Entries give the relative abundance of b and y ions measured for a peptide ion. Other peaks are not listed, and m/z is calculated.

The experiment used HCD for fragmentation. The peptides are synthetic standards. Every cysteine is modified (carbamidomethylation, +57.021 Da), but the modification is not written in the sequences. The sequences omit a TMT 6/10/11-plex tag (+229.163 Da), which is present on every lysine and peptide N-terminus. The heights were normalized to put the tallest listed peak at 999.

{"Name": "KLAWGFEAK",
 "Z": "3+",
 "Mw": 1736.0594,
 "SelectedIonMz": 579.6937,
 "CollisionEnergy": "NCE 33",
 "data": [[294.218, 170, "b(1)^2"], [350.760, 290, "b(2)^2"], [362.216, 30, "y(4)^2"], [376.276, 320, "y(1)"], [386.278, 999, "b(3)^2"], [447.313, 519, "y(2)"], [479.318, 509, "b(4)^2"], [507.829, 450, "b(5)^2"], [576.355, 420, "y(3)"], [581.363, 270, "b(6)^2"], [587.428, 90, "b(1)"], [645.884, 300, "b(7)^2"], [681.403, 90, "b(8)^2"], [700.512, 60, "b(2)"], [723.424, 170, "y(4)"], [771.549, 120, "b(3)"], [780.445, 519, "y(5)"], [957.629, 20, "b(4)"], [966.525, 170, "y(6)"], [1014.650, 30, "b(5)"], [1037.562, 70, "y(7)"], [1150.646, 40, "y(8)"]]}

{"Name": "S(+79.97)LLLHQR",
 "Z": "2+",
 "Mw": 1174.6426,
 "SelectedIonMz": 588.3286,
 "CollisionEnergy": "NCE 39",
 "data": [[175.119, 999, "y(1)"], [303.178, 230, "y(2)"], [397.169, 200, "b(1)"], [437.243, 50, "b(5)^2"], [440.236, 320, "y(3)"], [501.273, 20, "b(6)^2"], [510.253, 30, "b(2)"], [553.320, 300, "y(4)"], [623.337, 150, "b(3)"], [666.405, 200, "y(5)"], [736.421, 110, "b(4)"], [779.489, 220, "y(6)"], [873.480, 50, "b(5)"]]}

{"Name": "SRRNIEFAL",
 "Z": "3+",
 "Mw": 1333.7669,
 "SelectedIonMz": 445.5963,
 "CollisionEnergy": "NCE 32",
 "data": [[132.102, 580, "y(1)"], [203.139, 185, "y(2)"], [315.206, 37, "b(3)^2"], [372.227, 86, "b(4)^2"], [428.769, 49, "b(5)^2"], [493.291, 999, "b(6)^2"], [566.825, 691, "b(7)^2"], [602.343, 456, "b(8)^2"]]}

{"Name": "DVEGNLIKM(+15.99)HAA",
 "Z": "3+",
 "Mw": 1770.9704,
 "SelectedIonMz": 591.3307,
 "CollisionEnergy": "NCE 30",
 "data": [[161.092, 40, "y(2)"], [298.151, 250, "y(3)"], [345.197, 50, "b(1)"], [401.726, 80, "y(5)^2"], [444.266, 50, "b(2)"], [445.186, 90, "y(4)"], [458.268, 50, "y(6)^2"], [514.810, 50, "y(7)^2"], [571.831, 10, "y(8)^2"], [573.308, 170, "b(3)"], [600.342, 50, "y(9)^2"], [630.330, 110, "b(4)"], [664.403, 999, "b(8)^2"], [714.398, 30, "y(11)^2"], [737.921, 500, "b(9)^2"], [744.373, 539, "b(5)"], [802.444, 150, "y(5)"], [806.450, 40, "b(10)^2"], [857.457, 320, "b(6)"], [915.528, 30, "y(6)"], [970.541, 50, "b(7)"]]}